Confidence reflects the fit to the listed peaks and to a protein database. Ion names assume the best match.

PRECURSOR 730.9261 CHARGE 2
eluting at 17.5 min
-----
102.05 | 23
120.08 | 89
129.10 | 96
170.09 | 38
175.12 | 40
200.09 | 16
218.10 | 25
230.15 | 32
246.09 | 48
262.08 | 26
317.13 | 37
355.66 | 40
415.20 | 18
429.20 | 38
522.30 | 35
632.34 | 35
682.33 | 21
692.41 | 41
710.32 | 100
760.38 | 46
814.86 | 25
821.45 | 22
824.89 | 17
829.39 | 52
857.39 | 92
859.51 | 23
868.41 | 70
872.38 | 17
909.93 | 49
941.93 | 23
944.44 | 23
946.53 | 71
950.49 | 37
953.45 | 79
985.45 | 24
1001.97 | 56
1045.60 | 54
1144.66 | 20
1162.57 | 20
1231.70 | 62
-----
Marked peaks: 175.12 [y1 +R], 946.53 [y9], 1045.60 [y10 +V], 1144.66 [y11 +V], 1231.70 [y12 +S], 230.15 [b2 +TK]
Best hit: TKSVVSGSINTVLR (0.90)
Modifications: none | Elemental formula: C62H113N19O21 | Precursor mass error: +1.2 ppm | Matched intensity: 17% | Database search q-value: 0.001 | Measured neutral mass: 1459.838 Da

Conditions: The proteins had been digested by trypsin. The instrument used was Orbitrap Exploris 480.